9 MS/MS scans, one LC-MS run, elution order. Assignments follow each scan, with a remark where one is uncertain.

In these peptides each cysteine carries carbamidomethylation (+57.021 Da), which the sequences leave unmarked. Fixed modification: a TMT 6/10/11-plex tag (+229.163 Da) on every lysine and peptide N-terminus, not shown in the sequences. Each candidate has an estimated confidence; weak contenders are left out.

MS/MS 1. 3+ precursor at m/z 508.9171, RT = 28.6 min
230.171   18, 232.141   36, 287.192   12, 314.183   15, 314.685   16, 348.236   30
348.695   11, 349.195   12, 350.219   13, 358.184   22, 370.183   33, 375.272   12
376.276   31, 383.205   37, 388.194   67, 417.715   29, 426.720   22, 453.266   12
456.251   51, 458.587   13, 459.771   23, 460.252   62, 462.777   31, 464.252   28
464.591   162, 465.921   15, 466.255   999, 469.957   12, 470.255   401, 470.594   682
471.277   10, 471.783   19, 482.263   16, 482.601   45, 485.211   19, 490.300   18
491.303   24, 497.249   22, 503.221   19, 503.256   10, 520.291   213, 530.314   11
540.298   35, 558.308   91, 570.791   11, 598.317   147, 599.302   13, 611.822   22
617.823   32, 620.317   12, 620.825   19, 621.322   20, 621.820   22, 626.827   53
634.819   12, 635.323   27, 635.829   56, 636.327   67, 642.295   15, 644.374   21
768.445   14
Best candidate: GPSSPLRDSS[+79.9663]GR
ID confidence: moderate
Alternative assignments: GPSSPLRDS[+79.9663]SGR (very weak)
Same sequence; the site is what is uncertain.
Explained peaks for the first candidate:
230.171   18 intact tag, 232.141   36 y(2), 287.192   12 b(1), 314.183   15 unknown, 314.685   16 unknown, 348.236   30 unknown
348.695   11 unknown, 349.195   12 unknown, 350.219   13 unknown, 358.184   22 unknown, 370.183   33 unknown, 375.272   12 unknown
376.276   31 unknown, 383.205   37 unknown, 388.194   67 y(4)-H3PO4, 417.715   29 unknown, 426.720   22 unknown, 453.266   12 b(3)-H2O
456.251   51 unknown, 458.587   13 unknown, 459.771   23 unknown, 460.252   62 unknown, 462.777   31 b(7)(2+), 464.252   28 unknown
464.591   162 unknown, 465.921   15 unknown, 466.255   999 unknown, 469.957   12 unknown, 470.255   401 unknown, 470.594   682 unknown
471.277   10 b(3), 471.783   19 unknown, 482.263   16 unknown, 482.601   45 unknown, 485.211   19 unknown, 490.300   18 unknown
491.303   24 unknown, 497.249   22 unknown, 503.221   19 y(5)-H3PO4, 503.256   10 unknown, 520.291   213 b(8)(2+), 530.314   11 a(4)
540.298   35 b(4)-H2O, 558.308   91 b(4), 570.791   11 y(11)-H3PO4(2+), 598.317   147 b(10)-H3PO4(2+), 599.302   13 unknown, 611.822   22 unknown
617.823   32 unknown, 620.317   12 unknown, 620.825   19 unknown, 621.322   20 unknown, 621.820   22 unknown, 626.827   53 b(11)-H3PO4(2+)
634.819   12 unknown, 635.323   27 unknown, 635.829   56 unknown, 636.327   67 unknown, 642.295   15 unknown, 644.374   21 unknown
768.445   14 b(6)

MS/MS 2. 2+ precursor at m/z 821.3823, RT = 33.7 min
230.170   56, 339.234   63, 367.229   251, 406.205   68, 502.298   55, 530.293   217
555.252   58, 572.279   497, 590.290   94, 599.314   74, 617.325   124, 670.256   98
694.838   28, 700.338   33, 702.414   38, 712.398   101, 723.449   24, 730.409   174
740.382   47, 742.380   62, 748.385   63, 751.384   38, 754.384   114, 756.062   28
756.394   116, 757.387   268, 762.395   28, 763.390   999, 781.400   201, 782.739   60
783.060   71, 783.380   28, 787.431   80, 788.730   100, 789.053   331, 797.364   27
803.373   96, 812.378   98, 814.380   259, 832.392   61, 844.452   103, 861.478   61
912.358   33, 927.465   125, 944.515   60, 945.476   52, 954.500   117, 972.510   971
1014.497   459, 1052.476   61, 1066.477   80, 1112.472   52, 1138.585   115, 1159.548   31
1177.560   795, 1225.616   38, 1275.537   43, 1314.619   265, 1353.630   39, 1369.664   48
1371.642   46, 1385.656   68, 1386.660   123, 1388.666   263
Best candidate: HYSLGGQPS[+79.9663]SSGR
ID confidence: moderate
Alternative assignments: HYSLGGQPSS[+79.9663]SGR (very weak); HYSLGGQPSSS[+79.9663]GR (very weak)
Same sequence; the site is what is uncertain.
Explained peaks for the first candidate:
230.170   56 intact tag, 339.234   63 a(1), 367.229   251 b(1), 406.205   68 y(4), 502.298   55 a(2), 530.293   217 b(2)
555.252   58 unknown, 572.279   497 y(6)-H3PO4, 590.290   94 unknown, 599.314   74 b(3)-H2O, 617.325   124 b(3), 670.256   98 y(6)
694.838   28 unknown, 700.338   33 y(7)-H3PO4, 702.414   38 a(4), 712.398   101 b(4)-H2O, 723.449   24 unknown, 730.409   174 b(4)
740.382   47 unknown, 742.380   62 unknown, 748.385   63 unknown, 751.384   38 unknown, 754.384   114 unknown, 756.062   28 unknown
756.394   116 unknown, 757.387   268 unknown, 762.395   28 unknown, 763.390   999 unknown, 781.400   201 unknown, 782.739   60 unknown
783.060   71 unknown, 783.380   28 unknown, 787.431   80 b(5), 788.730   100 unknown, 789.053   331 unknown, 797.364   27 unknown
803.373   96 unknown, 812.378   98 precursor-H2O(2+), 814.380   259 y(9)-H3PO4, 832.392   61 unknown, 844.452   103 b(6), 861.478   61 unknown
912.358   33 y(9), 927.465   125 y(10)-H3PO4, 944.515   60 a(7), 945.476   52 unknown, 954.500   117 b(7)-H2O, 972.510   971 b(7)
1014.497   459 y(11)-H3PO4, 1052.476   61 unknown, 1066.477   80 unknown, 1112.472   52 y(11), 1138.585   115 b(9)-H3PO4, 1159.548   31 unknown
1177.560   795 y(12)-H3PO4, 1225.616   38 b(10)-H3PO4, 1275.537   43 y(12), 1314.619   265 unknown, 1353.630   39 unknown, 1369.664   48 b(12)-H3PO4
1371.642   46 unknown, 1385.656   68 unknown, 1386.660   123 unknown, 1388.666   263 unknown

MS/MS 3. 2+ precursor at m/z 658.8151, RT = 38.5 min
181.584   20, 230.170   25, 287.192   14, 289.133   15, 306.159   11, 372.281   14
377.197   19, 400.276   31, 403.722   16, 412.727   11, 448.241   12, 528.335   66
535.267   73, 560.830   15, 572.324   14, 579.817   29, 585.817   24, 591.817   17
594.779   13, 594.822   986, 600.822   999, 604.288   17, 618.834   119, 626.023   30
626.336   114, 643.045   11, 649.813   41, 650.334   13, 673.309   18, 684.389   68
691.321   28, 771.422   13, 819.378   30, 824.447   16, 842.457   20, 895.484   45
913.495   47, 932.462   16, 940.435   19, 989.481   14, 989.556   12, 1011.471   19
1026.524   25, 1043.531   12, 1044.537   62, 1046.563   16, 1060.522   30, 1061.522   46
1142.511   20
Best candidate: GLQSS[+79.9663]SAAMR
ID confidence: moderate
Alternative assignments: GLQS[+79.9663]SSAAMR (very weak)
Same sequence; the site is what is uncertain.
Explained peaks for the first candidate:
181.584   20 unknown, 230.170   25 intact tag, 287.192   14 b(1), 289.133   15 y(2)-NH3, 306.159   11 y(2), 372.281   14 a(2)
377.197   19 y(3), 400.276   31 b(2), 403.722   16 unknown, 412.727   11 unknown, 448.241   12 unknown, 528.335   66 b(3)
535.267   73 y(5), 560.830   15 unknown, 572.324   14 unknown, 579.817   29 unknown, 585.817   24 unknown, 591.817   17 unknown
594.779   13 unknown, 594.822   986 unknown, 600.822   999 unknown, 604.288   17 y(6)-H3PO4, 618.834   119 unknown, 626.023   30 unknown
626.336   114 unknown, 643.045   11 unknown, 649.813   41 precursor-H2O(2+), 650.334   13 unknown, 673.309   18 unknown, 684.389   68 b(5)-H3PO4
691.321   28 y(7)-H3PO4, 771.422   13 b(6)-H3PO4, 819.378   30 y(8)-H3PO4, 824.447   16 unknown, 842.457   20 b(7)-H3PO4, 895.484   45 unknown
913.495   47 b(8)-H3PO4, 932.462   16 y(9)-H3PO4, 940.435   19 b(7), 989.481   14 unknown, 989.556   12 unknown, 1011.471   19 b(8)
1026.524   25 unknown, 1043.531   12 unknown, 1044.537   62 b(9)-H3PO4, 1046.563   16 unknown, 1060.522   30 unknown, 1061.522   46 unknown
1142.511   20 b(9)

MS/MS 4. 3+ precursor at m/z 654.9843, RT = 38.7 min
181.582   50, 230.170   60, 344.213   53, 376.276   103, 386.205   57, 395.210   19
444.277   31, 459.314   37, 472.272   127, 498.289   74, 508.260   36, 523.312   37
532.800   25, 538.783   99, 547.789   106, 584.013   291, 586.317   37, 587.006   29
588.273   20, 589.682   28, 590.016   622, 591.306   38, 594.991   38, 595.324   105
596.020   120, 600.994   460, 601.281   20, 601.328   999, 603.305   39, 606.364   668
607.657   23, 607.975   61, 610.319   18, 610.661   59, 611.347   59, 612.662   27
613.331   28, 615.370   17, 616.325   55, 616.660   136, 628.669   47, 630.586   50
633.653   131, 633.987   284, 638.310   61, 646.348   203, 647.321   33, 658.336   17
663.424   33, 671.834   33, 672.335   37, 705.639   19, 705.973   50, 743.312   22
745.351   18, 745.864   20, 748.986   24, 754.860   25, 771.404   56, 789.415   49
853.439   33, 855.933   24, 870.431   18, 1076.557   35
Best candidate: REYIS[+79.9663]TDEHM[+15.9949]K
ID confidence: moderate
Alternative assignments: REYIST[+79.9663]DEHM[+15.9949]K (very weak)
Same sequence; the site is what is uncertain.
Explained peaks for the first candidate:
181.582   50 unknown, 230.170   60 intact tag, 344.213   53 unknown, 376.276   103 y(1), 386.205   57 y(4)-H2O(2+), 395.210   19 y(4)(2+)
444.277   31 unknown, 459.314   37 y(2)-CH4SO, 472.272   127 unknown, 498.289   74 b(2)-NH3, 508.260   36 unknown, 523.312   37 y(2)
532.800   25 unknown, 538.783   99 b(7)-H3PO4(2+), 547.789   106 unknown, 584.013   291 unknown, 586.317   37 unknown, 587.006   29 unknown
588.273   20 unknown, 589.682   28 unknown, 590.016   622 unknown, 591.306   38 unknown, 594.991   38 unknown, 595.324   105 unknown
596.020   120 unknown, 600.994   460 unknown, 601.281   20 unknown, 601.328   999 unknown, 603.305   39 b(8)-H3PO4(2+), 606.364   668 unknown
607.657   23 unknown, 607.975   61 unknown, 610.319   18 unknown, 610.661   59 unknown, 611.347   59 unknown, 612.662   27 unknown
613.331   28 unknown, 615.370   17 unknown, 616.325   55 unknown, 616.660   136 unknown, 628.669   47 unknown, 630.586   50 unknown
633.653   131 precursor-CH4SO(3+), 633.987   284 precursor-CH4SO(3+)+i, 638.310   61 unknown, 646.348   203 unknown, 647.321   33 unknown, 658.336   17 unknown
663.424   33 unknown, 671.834   33 b(9)-H3PO4(2+), 672.335   37 b(9)-H3PO4(2+)+i, 705.639   19 unknown, 705.973   50 unknown, 743.312   22 unknown
745.351   18 b(10)-H3PO4(2+), 745.864   20 unknown, 748.986   24 unknown, 754.860   25 unknown, 771.404   56 y(4)-H2O, 789.415   49 y(4)
853.439   33 unknown, 855.933   24 unknown, 870.431   18 unknown, 1076.557   35 b(7)-H3PO4

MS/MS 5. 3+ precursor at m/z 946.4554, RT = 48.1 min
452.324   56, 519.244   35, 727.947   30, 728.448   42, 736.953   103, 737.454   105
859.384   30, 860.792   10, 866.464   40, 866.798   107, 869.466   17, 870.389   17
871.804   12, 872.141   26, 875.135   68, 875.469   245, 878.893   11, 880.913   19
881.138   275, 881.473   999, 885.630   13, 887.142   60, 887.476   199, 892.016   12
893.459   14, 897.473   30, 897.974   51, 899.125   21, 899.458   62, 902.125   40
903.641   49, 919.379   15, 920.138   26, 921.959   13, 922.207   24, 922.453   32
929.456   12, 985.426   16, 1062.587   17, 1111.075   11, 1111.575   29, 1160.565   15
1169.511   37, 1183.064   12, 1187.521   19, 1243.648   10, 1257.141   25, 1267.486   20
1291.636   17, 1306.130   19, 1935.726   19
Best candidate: CEPNEGS[+79.9663]TTPS[+79.9663]RNDGIKK
ID confidence: very weak
Alternative assignments: CEPNEGS[+79.9663]TT[+79.9663]PSRNDGIKK (very weak); CEPNEGSTT[+79.9663]PS[+79.9663]RNDGIKK (very weak); CEPNEGS[+79.9663]T[+79.9663]TPSRNDGIKK (very weak)
Same sequence; the site is what is uncertain.
Explained peaks for the first candidate:
452.324   56 y(4)(2+), 519.244   35 b(2), 727.947   30 y(9)-H3PO4(2+), 728.448   42 y(9)-H3PO4(2+)+i, 736.953   103 unknown, 737.454   105 unknown
859.384   30 b(5), 860.792   10 unknown, 866.464   40 unknown, 866.798   107 unknown, 869.466   17 y(11)-NH3(2+), 870.389   17 unknown
871.804   12 unknown, 872.141   26 unknown, 875.135   68 unknown, 875.469   245 unknown, 878.893   11 unknown, 880.913   19 unknown
881.138   275 unknown, 881.473   999 unknown, 885.630   13 y(4)-H2O, 887.142   60 unknown, 887.476   199 unknown, 892.016   12 unknown
893.459   14 unknown, 897.473   30 unknown, 897.974   51 unknown, 899.125   21 unknown, 899.458   62 unknown, 902.125   40 unknown
903.641   49 y(4), 919.379   15 unknown, 920.138   26 unknown, 921.959   13 unknown, 922.207   24 unknown, 922.453   32 unknown
929.456   12 unknown, 985.426   16 b(7)-H3PO4, 1062.587   17 unknown, 1111.075   11 y(16)-H3PO4(2+), 1111.575   29 y(16)-H3PO4(2+)+i, 1160.565   15 unknown
1169.511   37 unknown, 1183.064   12 unknown, 1187.521   19 b(9)-H3PO4, 1243.648   10 unknown, 1257.141   25 unknown, 1267.486   20 b(9)-H2O
1291.636   17 unknown, 1306.130   19 unknown, 1935.726   19 unknown

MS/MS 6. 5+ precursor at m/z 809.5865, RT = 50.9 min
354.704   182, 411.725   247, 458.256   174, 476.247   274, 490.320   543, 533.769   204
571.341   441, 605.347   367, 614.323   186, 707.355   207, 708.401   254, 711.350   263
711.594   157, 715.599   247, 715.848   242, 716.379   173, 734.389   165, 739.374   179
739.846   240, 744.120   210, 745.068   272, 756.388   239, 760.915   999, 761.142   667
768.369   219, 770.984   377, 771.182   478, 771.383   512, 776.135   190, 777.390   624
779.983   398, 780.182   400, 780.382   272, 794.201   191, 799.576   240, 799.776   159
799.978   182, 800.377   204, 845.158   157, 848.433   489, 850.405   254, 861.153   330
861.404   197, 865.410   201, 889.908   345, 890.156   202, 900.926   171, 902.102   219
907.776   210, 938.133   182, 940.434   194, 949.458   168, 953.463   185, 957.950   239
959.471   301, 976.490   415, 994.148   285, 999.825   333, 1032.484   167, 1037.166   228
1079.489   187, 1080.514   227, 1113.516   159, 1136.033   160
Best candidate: NNLHNENAS[+79.9663]NKLNENTGNDADHIQNEDNK
ID confidence: moderate
Alternative assignments: NNLHNENASNKLNENT[+79.9663]GNDADHIQNEDNK (very weak)
Same sequence; the site is what is uncertain.
Explained peaks for the first candidate:
354.704   182 b(4)(2+), 411.725   247 b(5)(2+), 458.256   174 b(2), 476.247   274 b(6)(2+), 490.320   543 y(2), 533.769   204 unknown
571.341   441 b(3), 605.347   367 y(3), 614.323   186 unknown, 707.355   207 unknown, 708.401   254 b(4), 711.350   263 unknown
711.594   157 unknown, 715.599   247 unknown, 715.848   242 unknown, 716.379   173 y(4)-H2O, 734.389   165 y(4), 739.374   179 unknown
739.846   240 unknown, 744.120   210 unknown, 745.068   272 unknown, 756.388   239 unknown, 760.915   999 unknown, 761.142   667 unknown
768.369   219 unknown, 770.984   377 unknown, 771.182   478 unknown, 771.383   512 unknown, 776.135   190 unknown, 777.390   624 unknown
779.983   398 unknown, 780.182   400 unknown, 780.382   272 unknown, 794.201   191 unknown, 799.576   240 unknown, 799.776   159 unknown
799.978   182 unknown, 800.377   204 unknown, 845.158   157 unknown, 848.433   489 y(5), 850.405   254 unknown, 861.153   330 unknown
861.404   197 unknown, 865.410   201 unknown, 889.908   345 unknown, 890.156   202 unknown, 900.926   171 unknown, 902.102   219 unknown
907.776   210 unknown, 938.133   182 unknown, 940.434   194 unknown, 949.458   168 unknown, 953.463   185 unknown, 957.950   239 unknown
959.471   301 y(6)-NH3, 976.490   415 y(6), 994.148   285 unknown, 999.825   333 unknown, 1032.484   167 unknown, 1037.166   228 unknown
1079.489   187 unknown, 1080.514   227 unknown, 1113.516   159 unknown, 1136.033   160 unknown

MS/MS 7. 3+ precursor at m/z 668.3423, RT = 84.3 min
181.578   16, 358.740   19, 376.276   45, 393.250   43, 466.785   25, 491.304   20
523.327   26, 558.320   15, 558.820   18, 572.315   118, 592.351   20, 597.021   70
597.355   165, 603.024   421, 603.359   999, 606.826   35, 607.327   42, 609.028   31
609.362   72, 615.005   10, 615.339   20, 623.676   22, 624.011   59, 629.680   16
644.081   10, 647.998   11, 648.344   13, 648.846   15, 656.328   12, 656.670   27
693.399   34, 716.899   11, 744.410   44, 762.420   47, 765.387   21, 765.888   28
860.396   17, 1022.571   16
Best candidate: KES[+79.9663]FLS[+79.9663]TTDK
ID confidence: very strong
Monoisotopic mass: 2002.0034 Da
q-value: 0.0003
Order not shown by the fragments: K1-E2, S3-L5
Explained peaks:
181.578   16 unknown, 358.740   19 b(2)(2+), 376.276   45 y(1), 393.250   43 b(3)-H3PO4(2+), 466.785   25 b(4)-H3PO4(2+), 491.304   20 y(2)
523.327   26 b(5)-H3PO4(2+), 558.320   15 unknown, 558.820   18 unknown, 572.315   118 b(5)(2+), 592.351   20 y(3), 597.021   70 unknown
597.355   165 unknown, 603.024   421 unknown, 603.359   999 unknown, 606.826   35 b(6)-H3PO4(2+), 607.327   42 b(6)-H3PO4(2+)+i, 609.028   31 unknown
609.362   72 unknown, 615.005   10 unknown, 615.339   20 unknown, 623.676   22 unknown, 624.011   59 unknown, 629.680   16 unknown
644.081   10 unknown, 647.998   11 unknown, 648.344   13 unknown, 648.846   15 unknown, 656.328   12 unknown, 656.670   27 unknown
693.399   34 y(4), 716.899   11 unknown, 744.410   44 unknown, 762.420   47 y(5)-H3PO4, 765.387   21 b(9)-H3PO4(2+), 765.888   28 b(9)-H3PO4(2+)+i
860.396   17 y(5), 1022.571   16 y(7)-H3PO4

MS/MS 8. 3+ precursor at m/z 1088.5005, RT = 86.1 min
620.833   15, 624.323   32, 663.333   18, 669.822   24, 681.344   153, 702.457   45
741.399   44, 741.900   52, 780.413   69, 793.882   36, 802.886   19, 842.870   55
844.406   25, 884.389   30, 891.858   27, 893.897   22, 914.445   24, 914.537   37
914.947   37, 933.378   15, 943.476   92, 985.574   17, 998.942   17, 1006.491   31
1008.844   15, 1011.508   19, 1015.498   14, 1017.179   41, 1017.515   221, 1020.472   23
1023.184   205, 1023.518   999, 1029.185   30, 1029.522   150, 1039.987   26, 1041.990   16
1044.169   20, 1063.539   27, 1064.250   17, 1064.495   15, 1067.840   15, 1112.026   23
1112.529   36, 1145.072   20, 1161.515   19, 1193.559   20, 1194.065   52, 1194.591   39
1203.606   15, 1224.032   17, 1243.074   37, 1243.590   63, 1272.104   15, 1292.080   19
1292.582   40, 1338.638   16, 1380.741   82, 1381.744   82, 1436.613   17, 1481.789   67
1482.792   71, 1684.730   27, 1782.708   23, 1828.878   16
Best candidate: KDET[+79.9663]AAS[+79.9663]DCADTPNILYVGPHQSR
ID confidence: strong
Monoisotopic mass: 3262.4773 Da
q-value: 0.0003
Order not shown by the fragments: K1-D2, E3-D8, C9-D11, P13-L16, P20-R24
Explained peaks:
620.833   15 unknown, 624.323   32 y(5), 663.333   18 y(6)-H2O, 669.822   24 b(8)-H3PO4(2+), 681.344   153 y(6), 702.457   45 b(2)
741.399   44 y(13)(2+), 741.900   52 y(13)(2+)+i, 780.413   69 y(7), 793.882   36 unknown, 802.886   19 unknown, 842.870   55 b(11)-H3PO4(2+)
844.406   25 unknown, 884.389   30 unknown, 891.858   27 b(11)(2+), 893.897   22 unknown, 914.445   24 y(16)(2+), 914.537   37 b(4)-H3PO4
914.947   37 y(16)(2+)+i, 933.378   15 b(12)-H2O(2+), 943.476   92 y(8), 985.574   17 b(5)-H3PO4, 998.942   17 b(14)-H3PO4(2+), 1006.491   31 unknown
1008.844   15 unknown, 1011.508   19 unknown, 1015.498   14 unknown, 1017.179   41 unknown, 1017.515   221 unknown, 1020.472   23 unknown
1023.184   205 unknown, 1023.518   999 unknown, 1029.185   30 unknown, 1029.522   150 unknown, 1039.987   26 unknown, 1041.990   16 y(19)-H3PO4(2+)
1044.169   20 unknown, 1063.539   27 unknown, 1064.250   17 unknown, 1064.495   15 unknown, 1067.840   15 unknown, 1112.026   23 b(16)-H3PO4(2+)
1112.529   36 b(16)-H3PO4(2+)+i, 1145.072   20 unknown, 1161.515   19 unknown, 1193.559   20 b(17)-H3PO4(2+), 1194.065   52 b(17)-H3PO4(2+)+i, 1194.591   39 unknown
1203.606   15 unknown, 1224.032   17 unknown, 1243.074   37 unknown, 1243.590   63 unknown, 1272.104   15 unknown, 1292.080   19 b(18)(2+)
1292.582   40 b(18)(2+)+i, 1338.638   16 b(8)-H3PO4, 1380.741   82 y(12), 1381.744   82 y(12)+i, 1436.613   17 b(8), 1481.789   67 y(13)
1482.792   71 y(13)+i, 1684.730   27 b(11)-H3PO4, 1782.708   23 b(11), 1828.878   16 unknown

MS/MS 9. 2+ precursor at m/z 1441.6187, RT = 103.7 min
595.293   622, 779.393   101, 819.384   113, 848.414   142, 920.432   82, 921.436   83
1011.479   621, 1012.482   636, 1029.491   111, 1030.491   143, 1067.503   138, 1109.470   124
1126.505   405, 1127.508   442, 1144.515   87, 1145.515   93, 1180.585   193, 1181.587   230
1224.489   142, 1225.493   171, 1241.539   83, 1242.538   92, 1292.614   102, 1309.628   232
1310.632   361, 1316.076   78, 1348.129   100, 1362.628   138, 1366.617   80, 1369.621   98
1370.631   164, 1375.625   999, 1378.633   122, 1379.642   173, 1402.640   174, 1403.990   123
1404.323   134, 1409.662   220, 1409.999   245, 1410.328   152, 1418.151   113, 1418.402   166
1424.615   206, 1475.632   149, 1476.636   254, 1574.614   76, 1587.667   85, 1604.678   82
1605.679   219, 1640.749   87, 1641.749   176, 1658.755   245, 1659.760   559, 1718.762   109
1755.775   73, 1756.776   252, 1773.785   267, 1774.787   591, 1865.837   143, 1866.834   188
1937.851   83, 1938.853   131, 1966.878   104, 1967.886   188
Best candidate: SYDSHTFIESFDDYS[+79.9663]CNEK
ID confidence: very strong
Monoisotopic mass: 2881.2196 Da
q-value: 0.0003
Order not shown by the fragments: S1-D3, S4-H5, S10-D12, Y14-S15, C16-K19
Explained peaks:
595.293   622 b(3), 779.393   101 y(4), 819.384   113 b(5), 848.414   142 y(5)-H3PO4, 920.432   82 b(6), 921.436   83 b(6)+i
1011.479   621 y(6)-H3PO4, 1012.482   636 y(6)-H3PO4+i, 1029.491   111 unknown, 1030.491   143 unknown, 1067.503   138 b(7), 1109.470   124 unknown
1126.505   405 y(7)-H3PO4, 1127.508   442 y(7)-H3PO4+i, 1144.515   87 unknown, 1145.515   93 unknown, 1180.585   193 b(8), 1181.587   230 b(8)+i
1224.489   142 y(7), 1225.493   171 y(7)+i, 1241.539   83 y(8)-H3PO4, 1242.538   92 y(8)-H3PO4+i, 1292.614   102 unknown, 1309.628   232 b(9)
1310.632   361 b(9)+i, 1316.076   78 unknown, 1348.129   100 unknown, 1362.628   138 unknown, 1366.617   80 unknown, 1369.621   98 unknown
1370.631   164 unknown, 1375.625   999 unknown, 1378.633   122 unknown, 1379.642   173 unknown, 1402.640   174 unknown, 1403.990   123 unknown
1404.323   134 unknown, 1409.662   220 unknown, 1409.999   245 unknown, 1410.328   152 unknown, 1418.151   113 unknown, 1418.402   166 unknown
1424.615   206 unknown, 1475.632   149 y(10)-H3PO4, 1476.636   254 y(10)-H3PO4+i, 1574.614   76 unknown, 1587.667   85 unknown, 1604.678   82 y(11)-H3PO4
1605.679   219 unknown, 1640.749   87 b(12)-H2O, 1641.749   176 unknown, 1658.755   245 b(12), 1659.760   559 unknown, 1718.762   109 unknown
1755.775   73 b(13)-H2O, 1756.776   252 unknown, 1773.785   267 b(13), 1774.787   591 unknown, 1865.837   143 unknown, 1866.834   188 unknown
1937.851   83 unknown, 1938.853   131 unknown, 1966.878   104 unknown, 1967.886   188 unknown

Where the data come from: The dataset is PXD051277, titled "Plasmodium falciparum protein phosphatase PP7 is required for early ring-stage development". Source organism: Plasmodium falciparum 3D7. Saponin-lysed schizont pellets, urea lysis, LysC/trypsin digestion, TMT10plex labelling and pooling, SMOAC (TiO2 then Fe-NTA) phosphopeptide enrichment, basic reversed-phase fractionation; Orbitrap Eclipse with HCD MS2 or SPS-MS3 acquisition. Sample details: strain: 3D7 DiCre PP7-HA:loxP; material: schizonts (saponin-lysed parasite pellet); medium: RPMI 1640 with Albumax II in human erythrocytes; extract: SMOAC phosphopeptide enrichment, basic reversed-phase fractionation; tmt channels: vehicle (DMSO) vs rapamycin-induced PP7 disruption, 5 each; fraction: fraction 4. Protein digestion was performed with trypsin. Mass spectrometer: Orbitrap Eclipse. Fragmentation method: CID.